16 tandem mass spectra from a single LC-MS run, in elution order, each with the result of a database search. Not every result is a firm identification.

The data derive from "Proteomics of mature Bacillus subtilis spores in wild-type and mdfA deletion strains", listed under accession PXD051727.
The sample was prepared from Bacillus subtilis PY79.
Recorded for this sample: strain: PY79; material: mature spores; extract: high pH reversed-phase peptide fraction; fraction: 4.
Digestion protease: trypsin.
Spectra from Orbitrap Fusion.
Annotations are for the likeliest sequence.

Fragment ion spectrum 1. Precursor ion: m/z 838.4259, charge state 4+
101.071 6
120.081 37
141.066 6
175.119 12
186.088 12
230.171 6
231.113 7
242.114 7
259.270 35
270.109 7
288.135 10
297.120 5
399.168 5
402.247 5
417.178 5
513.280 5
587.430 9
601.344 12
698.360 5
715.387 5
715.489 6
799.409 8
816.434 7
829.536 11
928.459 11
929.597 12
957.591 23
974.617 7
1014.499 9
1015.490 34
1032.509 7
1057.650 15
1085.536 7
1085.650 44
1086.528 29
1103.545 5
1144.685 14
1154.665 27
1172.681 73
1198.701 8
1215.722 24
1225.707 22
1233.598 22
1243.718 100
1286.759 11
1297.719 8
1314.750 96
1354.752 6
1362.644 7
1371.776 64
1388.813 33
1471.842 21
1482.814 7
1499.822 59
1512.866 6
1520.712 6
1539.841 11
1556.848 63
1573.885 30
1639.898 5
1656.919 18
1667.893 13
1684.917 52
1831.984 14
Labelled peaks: none
Best hit: no confident match
Neutral mass: 3349.674 Da

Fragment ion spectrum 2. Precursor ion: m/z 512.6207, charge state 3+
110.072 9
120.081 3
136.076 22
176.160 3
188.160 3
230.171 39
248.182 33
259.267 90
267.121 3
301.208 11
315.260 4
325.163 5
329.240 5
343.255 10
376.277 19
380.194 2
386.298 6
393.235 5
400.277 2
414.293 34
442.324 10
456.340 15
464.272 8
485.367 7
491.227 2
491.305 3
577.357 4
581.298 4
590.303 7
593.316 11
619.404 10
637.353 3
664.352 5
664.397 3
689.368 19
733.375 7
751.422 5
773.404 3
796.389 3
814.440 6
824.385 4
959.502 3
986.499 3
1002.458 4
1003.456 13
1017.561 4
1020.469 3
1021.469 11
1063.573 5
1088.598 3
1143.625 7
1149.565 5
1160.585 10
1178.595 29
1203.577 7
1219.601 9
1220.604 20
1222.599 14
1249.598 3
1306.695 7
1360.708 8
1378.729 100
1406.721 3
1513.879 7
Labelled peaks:
- 136.08: Imm-Y
- 230.17: whole tag
- 376.28: y1
- 393.24: b1
- 464.27: b2
- 577.36: b3
- 773.40: y4
- 959.50: y6
- 1143.63: y8
- 1160.59: b8
Best hit: [TMT6plex]-YAISVPYDK[TMT6plex] plus a sodium ion in place of a proton (+21.982 Da), site not determined (40%)
Neutral mass: 1534.840 Da

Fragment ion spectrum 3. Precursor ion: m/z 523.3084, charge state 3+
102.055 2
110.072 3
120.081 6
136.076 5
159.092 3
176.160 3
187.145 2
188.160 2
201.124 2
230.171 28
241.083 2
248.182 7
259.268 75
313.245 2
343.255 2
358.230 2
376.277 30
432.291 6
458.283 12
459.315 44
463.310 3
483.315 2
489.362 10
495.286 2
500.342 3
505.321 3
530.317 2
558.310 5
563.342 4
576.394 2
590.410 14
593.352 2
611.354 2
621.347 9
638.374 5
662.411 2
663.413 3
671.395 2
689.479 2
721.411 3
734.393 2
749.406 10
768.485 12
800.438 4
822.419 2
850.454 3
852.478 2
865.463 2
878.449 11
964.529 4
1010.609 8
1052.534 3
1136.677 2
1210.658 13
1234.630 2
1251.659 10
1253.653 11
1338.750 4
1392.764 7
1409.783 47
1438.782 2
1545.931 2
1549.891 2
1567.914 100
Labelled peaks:
- 102.06: Imm-E
- 136.08: Imm-Y
- 230.17: whole tag
- 343.26: b1
- 376.28: y1
- 458.28: b2
- 489.36: y2
- 590.41: y3
- 593.35: a3
- 621.35: b3
- 689.48: y4
- 721.41: a4
- 749.41: b4
- 850.45: a5
- 878.45: b5
Best hit: [TMT6plex]-IDYQEVTLK[TMT6plex] via the M+1 peak (90%)
Modified residues: a TMT 6/10/11-plex tag on the N-terminus and a TMT 6/10/11-plex tag on K9; Formula: C66[13C]8H121N13[15N]2O21; Neutral mass: 1566.903 Da (M+1 peak)

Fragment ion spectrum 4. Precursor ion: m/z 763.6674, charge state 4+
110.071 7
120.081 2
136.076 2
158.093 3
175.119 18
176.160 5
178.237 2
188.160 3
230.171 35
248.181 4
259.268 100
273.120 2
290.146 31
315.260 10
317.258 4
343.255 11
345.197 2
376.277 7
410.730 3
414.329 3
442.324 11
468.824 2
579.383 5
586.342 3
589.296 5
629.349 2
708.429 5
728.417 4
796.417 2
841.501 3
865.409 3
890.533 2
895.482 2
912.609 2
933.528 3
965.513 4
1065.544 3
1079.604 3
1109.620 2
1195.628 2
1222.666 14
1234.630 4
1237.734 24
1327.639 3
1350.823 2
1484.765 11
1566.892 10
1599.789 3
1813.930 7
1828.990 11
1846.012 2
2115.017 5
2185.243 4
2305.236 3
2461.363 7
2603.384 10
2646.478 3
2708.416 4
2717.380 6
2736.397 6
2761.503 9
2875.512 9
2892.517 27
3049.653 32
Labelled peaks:
- 110.07: Imm-H
- 120.08: Imm-F
- 158.09: y1-NH3
- 175.12: y1
- 230.17: whole tag
- 273.12: y2-NH3
- 290.15: y2
- 315.26: a1
- 343.26: b1
- 414.33: a2
- 442.32: b2
- 468.82: b4++
- 579.38: b3
- 589.30: y5
- 865.41: y7
- 1222.67: y8
- 1237.73: b7
- 1350.82: b8
- 1484.77: y10
- 1566.89: b10
- 1599.79: y11
- 1813.93: y13
- 1828.99: b12
- 2115.02: y16
- 2646.48: b17
- 2708.42: y19
- 2761.50: b18
Best hit: [TMT6plex]-LVHK[TMT6plex]GEDLTDFDK[TMT6plex]FEALDDR via the M+1 peak (99%)
Modified residues: a TMT 6/10/11-plex tag on the N-terminus, a TMT 6/10/11-plex tag on K4 and a TMT 6/10/11-plex tag on K13; Formula: C128[13C]12H219N30[15N]3O42; Neutral mass: 3050.640 Da (M+1 peak)

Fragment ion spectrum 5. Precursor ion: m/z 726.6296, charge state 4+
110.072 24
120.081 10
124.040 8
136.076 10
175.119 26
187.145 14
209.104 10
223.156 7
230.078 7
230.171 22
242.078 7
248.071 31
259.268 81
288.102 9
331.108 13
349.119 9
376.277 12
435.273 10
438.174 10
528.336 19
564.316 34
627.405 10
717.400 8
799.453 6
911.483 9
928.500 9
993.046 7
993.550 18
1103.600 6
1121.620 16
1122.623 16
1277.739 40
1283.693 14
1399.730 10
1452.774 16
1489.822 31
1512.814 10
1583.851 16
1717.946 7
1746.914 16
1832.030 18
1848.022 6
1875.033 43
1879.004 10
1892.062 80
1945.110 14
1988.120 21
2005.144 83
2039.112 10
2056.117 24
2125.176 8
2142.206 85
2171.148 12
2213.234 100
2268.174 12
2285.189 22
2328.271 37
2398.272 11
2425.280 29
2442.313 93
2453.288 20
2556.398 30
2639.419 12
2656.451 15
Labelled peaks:
- 120.08: Imm-F
- 136.08: Imm-Y
- 175.12: y1
- 230.17: whole tag
- 528.34: b3
- 627.41: b4
- 799.45: b6
- 911.48: b7-NH3
- 928.50: b7
- 1103.60: y7-H2O
- 1121.62: y7
- 1122.62: y7 isotope
- 1399.73: y9
- 1512.81: y10
- 1583.85: y11
- 1746.91: y12
- 2398.27: b17-H2O
Best hit: [TMT6plex]-LGQVN[Deamidated]GETQYALDYFK[TMT6plex]Q[Deamidated]ESPR (65%); or [TMT6plex]-LGQVN[Deamidated]GETQYALDYFK[TMT6plex]QESPR via the M+1 peak (20%)
Deamidation and a 13C precursor both add about 1 Da.
Neutral mass: 2902.489 Da

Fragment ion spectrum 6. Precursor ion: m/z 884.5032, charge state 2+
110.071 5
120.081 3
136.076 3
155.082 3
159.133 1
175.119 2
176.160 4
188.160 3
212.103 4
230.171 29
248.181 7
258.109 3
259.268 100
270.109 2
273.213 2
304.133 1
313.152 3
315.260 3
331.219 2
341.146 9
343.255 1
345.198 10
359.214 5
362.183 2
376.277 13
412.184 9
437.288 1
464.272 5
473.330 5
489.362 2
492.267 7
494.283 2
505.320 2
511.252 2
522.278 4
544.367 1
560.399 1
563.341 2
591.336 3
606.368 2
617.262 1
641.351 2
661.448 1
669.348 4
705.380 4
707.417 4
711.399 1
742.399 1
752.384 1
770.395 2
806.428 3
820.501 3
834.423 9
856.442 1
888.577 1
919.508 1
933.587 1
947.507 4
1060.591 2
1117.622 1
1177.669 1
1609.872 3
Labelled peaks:
- 120.08: Imm-F
- 230.17: whole tag
- 345.20: b1
- 376.28: y1
- 464.27: a2
- 492.27: b2
- 505.32: y2
- 563.34: a3
- 591.34: b3
- 606.37: y3
- 705.38: b4
- 707.42: y4
- 806.43: a5
- 820.50: y5
- 834.42: b5
- 919.51: a6
- 933.59: y6
- 947.51: b6
- 1060.59: b7
Best hit: [TMT6plex]-DFVNELLTTEK[TMT6plex] via the M+1 peak (99%)
Modified residues: a TMT 6/10/11-plex tag on the N-terminus and a TMT 6/10/11-plex tag on K11; Formula: C74[13C]8H133N15[15N]2O25; Neutral mass: 1766.992 Da (M+1 peak)

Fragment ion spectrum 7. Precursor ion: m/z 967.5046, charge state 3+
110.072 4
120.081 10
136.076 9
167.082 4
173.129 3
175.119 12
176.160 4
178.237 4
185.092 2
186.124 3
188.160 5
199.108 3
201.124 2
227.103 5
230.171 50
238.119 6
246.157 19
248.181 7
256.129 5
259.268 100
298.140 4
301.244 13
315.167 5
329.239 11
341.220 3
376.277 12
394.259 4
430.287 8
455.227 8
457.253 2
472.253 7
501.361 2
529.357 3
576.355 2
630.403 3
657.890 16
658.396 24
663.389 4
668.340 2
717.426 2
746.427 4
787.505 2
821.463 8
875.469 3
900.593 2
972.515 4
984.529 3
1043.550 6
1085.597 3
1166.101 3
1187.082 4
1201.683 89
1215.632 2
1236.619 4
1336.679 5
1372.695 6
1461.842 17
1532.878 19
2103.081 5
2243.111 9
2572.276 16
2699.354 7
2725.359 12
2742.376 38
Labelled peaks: none
Best hit: unassigned
Neutral mass: 2899.492 Da

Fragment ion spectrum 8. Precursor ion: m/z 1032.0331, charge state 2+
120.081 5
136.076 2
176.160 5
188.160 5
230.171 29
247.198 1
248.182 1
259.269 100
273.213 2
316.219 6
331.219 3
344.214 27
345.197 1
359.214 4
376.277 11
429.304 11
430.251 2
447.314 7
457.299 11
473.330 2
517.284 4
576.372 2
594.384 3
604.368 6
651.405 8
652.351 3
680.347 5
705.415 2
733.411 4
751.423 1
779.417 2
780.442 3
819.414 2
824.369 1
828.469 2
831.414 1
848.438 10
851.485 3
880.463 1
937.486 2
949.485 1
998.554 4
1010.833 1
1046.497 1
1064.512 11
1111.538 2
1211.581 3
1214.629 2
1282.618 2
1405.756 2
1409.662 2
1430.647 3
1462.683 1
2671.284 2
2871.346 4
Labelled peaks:
- 120.08: Imm-F
- 230.17: whole tag
- 316.22: a1
- 344.21: b1
- 376.28: y1
- 429.30: a2
- 447.31: y2
- 457.30: b2
- 576.37: a3
- 594.38: y3
- 604.37: b3
- 651.41: y4
- 705.42: a4
- 733.41: b4
- 780.44: y5
- 831.41: b5-NH3
- 848.44: b5
- 851.49: y6
- 949.49: b6
- 998.55: y7
- 1046.50: b7-H2O
- 1064.51: b7
- 1211.58: b8
- 1214.63: y9
- 1282.62: b9
Best hit: [TMT6plex]-NIFEDTDFAEGFAK[TMT6plex] via the M+1 peak (99%)
Modified residues: a TMT 6/10/11-plex tag on the N-terminus and a TMT 6/10/11-plex tag on K14; Formula: C89[13C]8H142N18[15N]2O29; Neutral mass: 2062.052 Da (M+1 peak)

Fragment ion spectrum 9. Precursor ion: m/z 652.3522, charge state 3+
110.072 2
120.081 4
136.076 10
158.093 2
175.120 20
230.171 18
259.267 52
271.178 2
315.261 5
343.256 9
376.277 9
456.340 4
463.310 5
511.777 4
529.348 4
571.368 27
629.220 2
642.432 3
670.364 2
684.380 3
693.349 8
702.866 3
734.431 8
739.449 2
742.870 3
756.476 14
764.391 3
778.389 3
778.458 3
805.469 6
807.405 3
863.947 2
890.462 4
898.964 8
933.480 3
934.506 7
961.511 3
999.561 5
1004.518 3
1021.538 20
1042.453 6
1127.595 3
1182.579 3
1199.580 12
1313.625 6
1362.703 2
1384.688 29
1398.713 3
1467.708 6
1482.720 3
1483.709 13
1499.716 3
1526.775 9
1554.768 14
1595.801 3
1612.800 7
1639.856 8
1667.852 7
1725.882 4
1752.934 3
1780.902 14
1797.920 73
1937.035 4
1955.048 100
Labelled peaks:
- 136.08: Imm-Y
- 158.09: y1-NH3
- 175.12: y1
- 230.17: whole tag
- 271.18: y2-NH3
- 315.26: a1
- 343.26: b1
- 456.34: b2
- 529.35: y5
- 571.37: b3
- 642.43: y6
- 734.43: b4
- 739.45: y7-NH3
- 756.48: y7
- 805.47: b5
- 933.48: y9-NH3
- 934.51: b6
- 1004.52: y10-NH3
- 1021.54: y10
- 1199.58: b9
- 1313.63: b10
- 1384.69: y13
- 1499.72: y14
- 1526.78: a13
- 1554.77: b13
- 1612.80: y15
- 1639.86: a14
- 1667.85: b14
- 1955.05: p
Best hit: [TMT6plex]-LLDYAEAGDNIGALLR + a sodium ion in place of a proton (+21.982 Da) (site open) (90%)
Neutral mass: 1954.035 Da

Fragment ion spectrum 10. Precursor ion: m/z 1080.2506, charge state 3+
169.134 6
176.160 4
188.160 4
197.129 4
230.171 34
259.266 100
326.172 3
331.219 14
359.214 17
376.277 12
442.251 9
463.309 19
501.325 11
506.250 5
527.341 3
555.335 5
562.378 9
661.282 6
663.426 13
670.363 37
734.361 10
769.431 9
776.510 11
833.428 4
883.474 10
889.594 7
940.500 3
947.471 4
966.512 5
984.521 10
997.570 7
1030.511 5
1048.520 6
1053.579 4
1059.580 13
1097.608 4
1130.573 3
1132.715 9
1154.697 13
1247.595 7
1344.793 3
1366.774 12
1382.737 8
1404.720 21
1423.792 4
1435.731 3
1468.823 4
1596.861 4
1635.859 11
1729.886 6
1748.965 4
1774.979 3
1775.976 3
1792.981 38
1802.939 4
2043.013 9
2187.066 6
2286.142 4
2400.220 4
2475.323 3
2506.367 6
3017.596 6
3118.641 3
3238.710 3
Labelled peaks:
- 230.17: whole tag
- 326.17: internal PVE
- 331.22: a1
- 359.21: b1
- 376.28: y1
- 442.25: b2-CH4SO
- 463.31: y2
- 506.25: b2
- 555.34: b3-CH4SO
- 562.38: y3
- 661.28: internal PVETPD[Cation:Na]
- 663.43: y4
- 670.36: b4-CH4SO
- 734.36: b4
- 769.43: b5-CH4SO
- 776.51: y5
- 833.43: b5
- 883.47: b6-CH4SO
- 889.59: y6
- 947.47: b6
- 984.52: b7-CH4SO
- 1030.51: b7-H2O
- 1048.52: b7
- 1097.61: b8-CH4SO
- 1132.72: y9
- 1366.77: y11
- 1382.74: b11-CH4SO
- 1596.86: y13
- 1774.98: y15-H2O
- 1775.98: y15-NH3
- 1792.98: y15
- 2043.01: b17-CH4SO
- 2187.07: b19-CH4SO
- 2286.14: b20-CH4SO
- 3238.71: p
Best hit: [TMT6plex]-EM[Oxidation]IDVNTIIGDPVETPDGSVILTVSK[TMT6plex] with a sodium ion in place of a proton (+21.982 Da); the site is not settled (90%)
Neutral mass: 3237.730 Da

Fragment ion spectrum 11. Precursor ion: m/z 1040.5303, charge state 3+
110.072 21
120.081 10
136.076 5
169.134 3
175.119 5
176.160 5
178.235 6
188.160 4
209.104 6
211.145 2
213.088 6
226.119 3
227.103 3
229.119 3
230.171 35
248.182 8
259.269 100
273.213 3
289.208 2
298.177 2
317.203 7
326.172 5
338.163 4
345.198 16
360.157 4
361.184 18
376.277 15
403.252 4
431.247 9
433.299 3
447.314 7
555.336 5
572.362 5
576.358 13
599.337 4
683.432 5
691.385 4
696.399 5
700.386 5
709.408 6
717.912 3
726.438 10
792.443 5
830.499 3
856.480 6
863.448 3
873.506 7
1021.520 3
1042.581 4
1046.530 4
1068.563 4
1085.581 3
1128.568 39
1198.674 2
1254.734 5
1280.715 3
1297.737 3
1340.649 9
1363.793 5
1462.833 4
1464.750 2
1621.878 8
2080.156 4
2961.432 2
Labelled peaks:
- 120.08: Imm-F
- 136.08: Imm-Y
- 230.17: whole tag
- 289.21: a1
- 317.20: b1
- 376.28: y1
- 403.25: a2
- 431.25: b2
- 447.31: y2
- 576.36: y3
- 599.34: b4
- 691.39: y4
- 700.39: b5
- 863.45: b6
- 1021.52: b8
- 1128.57: y18++
- 1621.88: y12
Best hit: [TMT6plex]-SNPATYTGVFDDIRDVFAQTN[Deamidated]EAK[TMT6plex] via the M+1 peak (90%)
Modified residues: a TMT 6/10/11-plex tag on the N-terminus, deamidation on N21 and a TMT 6/10/11-plex tag on K24; Formula: C132[13C]8H214N32[15N]2O46; Neutral mass: 3118.569 Da (M+1 peak)

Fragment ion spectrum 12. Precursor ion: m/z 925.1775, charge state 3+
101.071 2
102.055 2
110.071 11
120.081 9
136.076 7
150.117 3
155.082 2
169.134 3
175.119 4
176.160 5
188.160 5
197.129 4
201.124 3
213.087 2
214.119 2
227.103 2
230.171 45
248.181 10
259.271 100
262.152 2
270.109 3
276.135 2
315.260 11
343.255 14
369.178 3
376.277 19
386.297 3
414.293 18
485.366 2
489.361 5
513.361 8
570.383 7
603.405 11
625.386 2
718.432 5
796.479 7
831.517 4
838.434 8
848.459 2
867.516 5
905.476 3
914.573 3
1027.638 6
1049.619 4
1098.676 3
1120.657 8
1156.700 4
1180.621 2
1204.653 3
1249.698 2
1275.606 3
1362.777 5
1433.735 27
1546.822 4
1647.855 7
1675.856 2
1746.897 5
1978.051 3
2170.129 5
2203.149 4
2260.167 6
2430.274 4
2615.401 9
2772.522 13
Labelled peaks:
- 102.06: Imm-E
- 230.17: whole tag
- 315.26: a1
- 343.26: b1
- 376.28: y1
- 386.30: a2
- 414.29: b2
- 485.37: a3
- 489.36: y2
- 513.36: b3
- 570.38: b4
- 603.41: y3
- 718.43: y4
- 796.48: b6
- 831.52: y5
- 867.52: b7
- 1027.64: y7
- 1098.68: y8
- 1180.62: y20++
- 1433.74: b12
- 1546.82: b13
- 1647.86: a14
- 1675.86: b14
- 1746.90: b15
- 1978.05: y16
Best hit: [TMT6plex]-IAVGPEAVGC[Carbamidomethyl]IDIEAPVIDNLK[TMT6plex] with a sodium ion in place of a proton (+21.982 Da); the site is not settled (90%)
Neutral mass: 2772.511 Da

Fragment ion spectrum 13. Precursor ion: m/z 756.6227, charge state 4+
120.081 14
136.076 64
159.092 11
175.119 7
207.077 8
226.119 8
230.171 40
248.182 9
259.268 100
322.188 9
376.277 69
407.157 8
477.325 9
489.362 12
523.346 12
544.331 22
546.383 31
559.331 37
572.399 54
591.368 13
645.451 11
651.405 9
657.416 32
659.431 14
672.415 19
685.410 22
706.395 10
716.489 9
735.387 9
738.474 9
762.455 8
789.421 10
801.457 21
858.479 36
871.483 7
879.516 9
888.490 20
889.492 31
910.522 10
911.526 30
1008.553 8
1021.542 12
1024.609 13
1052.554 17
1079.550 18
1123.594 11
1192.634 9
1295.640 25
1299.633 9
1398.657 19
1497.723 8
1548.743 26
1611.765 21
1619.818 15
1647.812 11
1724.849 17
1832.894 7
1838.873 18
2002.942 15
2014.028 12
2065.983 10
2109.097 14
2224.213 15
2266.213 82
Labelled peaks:
- 136.08: Imm-Y
- 159.09: Imm-W
- 230.17: whole tag
- 376.28: y1
- 477.33: y2
- 559.33: b3
- 591.37: y3
- 672.42: b4
- 801.46: b5
- 858.48: b6
- 1021.54: b7
- 1299.63: b9
- 1398.66: y9
- 1497.72: y10
- 1611.77: y11
- 1724.85: y12
- 2002.94: y14
Best hit: [TMT6plex]-TVEIEGYYDINVWYSYADNTK[TMT6plex] plus a sodium ion in place of a proton (+21.982 Da), site not determined (90%)
Neutral mass: 3022.462 Da

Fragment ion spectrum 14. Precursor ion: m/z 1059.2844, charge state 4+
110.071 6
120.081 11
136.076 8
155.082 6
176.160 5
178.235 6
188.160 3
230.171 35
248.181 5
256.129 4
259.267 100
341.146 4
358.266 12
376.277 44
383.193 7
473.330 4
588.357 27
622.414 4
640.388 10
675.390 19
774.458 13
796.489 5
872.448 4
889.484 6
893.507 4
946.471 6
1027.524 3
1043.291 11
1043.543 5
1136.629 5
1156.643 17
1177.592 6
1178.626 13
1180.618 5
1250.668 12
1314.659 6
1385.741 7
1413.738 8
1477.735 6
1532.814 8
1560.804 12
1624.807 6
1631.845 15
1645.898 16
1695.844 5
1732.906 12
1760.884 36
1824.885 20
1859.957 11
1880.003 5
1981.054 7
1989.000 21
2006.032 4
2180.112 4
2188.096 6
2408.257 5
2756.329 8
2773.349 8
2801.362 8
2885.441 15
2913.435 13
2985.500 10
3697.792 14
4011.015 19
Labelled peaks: none
Best hit: no confident match
Neutral mass: 4233.108 Da

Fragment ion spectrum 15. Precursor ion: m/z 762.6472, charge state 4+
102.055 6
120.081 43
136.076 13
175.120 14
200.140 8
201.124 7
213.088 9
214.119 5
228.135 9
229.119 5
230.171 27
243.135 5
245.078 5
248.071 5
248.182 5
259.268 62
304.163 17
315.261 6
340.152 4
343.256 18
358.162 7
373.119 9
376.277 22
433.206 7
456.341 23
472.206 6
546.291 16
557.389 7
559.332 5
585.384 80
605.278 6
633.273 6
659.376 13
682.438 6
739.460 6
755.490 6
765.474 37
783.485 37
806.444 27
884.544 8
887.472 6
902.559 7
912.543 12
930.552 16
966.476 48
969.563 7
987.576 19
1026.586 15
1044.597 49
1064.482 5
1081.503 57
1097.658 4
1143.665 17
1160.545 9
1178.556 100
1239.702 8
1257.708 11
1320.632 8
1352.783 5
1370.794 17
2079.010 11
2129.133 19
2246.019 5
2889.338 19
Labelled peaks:
- 102.06: Imm-E
- 120.08: Imm-F
- 175.12: y1
- 200.14: internal NL-CO
- 201.12: internal DI-CO
- 213.09: internal PN[Deamidated]
- 214.12: internal VN
- 228.14: internal NL
- 229.12: internal DI
- 230.17: whole tag
- 243.14: internal LE
- 245.08: internal ED
- 304.16: y2
- 315.26: a1
- 340.15: internal LED-H2O
- 343.26: b1
- 358.16: internal LED
- 373.12: internal PN[Deamidated]C[Carbamidomethyl]
- 433.21: y3
- 456.34: b2
- 472.21: internal NLED
- 546.29: y4
- 557.39: a3
- 585.38: b3
- 633.27: internal PN[Deamidated]C[Carbamidomethyl]FI
- 659.38: y5
- 682.44: b4
- 755.49: a5
- 765.47: b5-H2O
- 783.49: b5
- 806.44: y6
- 902.56: a6
- 912.54: b6-H2O
- 930.55: b6
- 966.48: y7
- 969.56: b7-H2O
- 987.58: b7
- 1026.59: b8-H2O
- 1044.60: b8
- 1064.48: y8-NH3
- 1081.50: y8
- 1143.67: b9
- 1160.55: y9-H2O
- 1178.56: y9
- 1239.70: b10-H2O
- 1257.71: b10
- 1320.63: y11
- 1352.78: b11-H2O
- 1370.79: b11
Best hit: [TMT6plex]-LLEPTFGGVNLEDIAAPN[Deamidated]C[Carbamidomethyl]FIIEER (99%)
Modified residues: a TMT 6/10/11-plex tag on the N-terminus, deamidation on N18 and carbamidomethylation on C19; Formula: C134[13C]4H216N31[15N]O43S; Neutral mass: 3046.560 Da

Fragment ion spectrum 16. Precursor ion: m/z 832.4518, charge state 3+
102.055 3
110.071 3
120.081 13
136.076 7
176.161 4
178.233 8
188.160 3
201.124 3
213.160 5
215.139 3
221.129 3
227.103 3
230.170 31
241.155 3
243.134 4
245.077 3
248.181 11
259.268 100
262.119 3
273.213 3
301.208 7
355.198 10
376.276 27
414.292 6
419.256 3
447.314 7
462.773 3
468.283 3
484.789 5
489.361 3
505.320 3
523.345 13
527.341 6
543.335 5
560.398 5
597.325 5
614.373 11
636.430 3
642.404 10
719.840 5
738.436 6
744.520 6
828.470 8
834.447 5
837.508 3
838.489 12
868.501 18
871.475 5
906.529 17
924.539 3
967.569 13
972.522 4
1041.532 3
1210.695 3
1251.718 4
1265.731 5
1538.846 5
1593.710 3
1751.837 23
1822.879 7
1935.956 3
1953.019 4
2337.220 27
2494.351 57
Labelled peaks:
- 102.06: Imm-E
- 230.17: whole tag
- 273.21: a1
- 301.21: b1
- 376.28: y1
- 414.29: b2
- 447.31: y2
- 543.34: b3
- 560.40: y3
- 614.37: b4
- 744.52: y5
- 828.47: b6
- 834.45: y13++
- 1041.53: y17++
- 1265.73: y10
- 1538.85: y12
- 1751.84: b14
- 1822.88: b15
- 1935.96: b16
- 1953.02: y16
Best hit: [TMT6plex]-AIEAVDEC[Carbamidomethyl]LGEVVDAILAK[TMT6plex] with a sodium ion in place of a proton (+21.982 Da); the site is not settled (90%)
Neutral mass: 2494.334 Da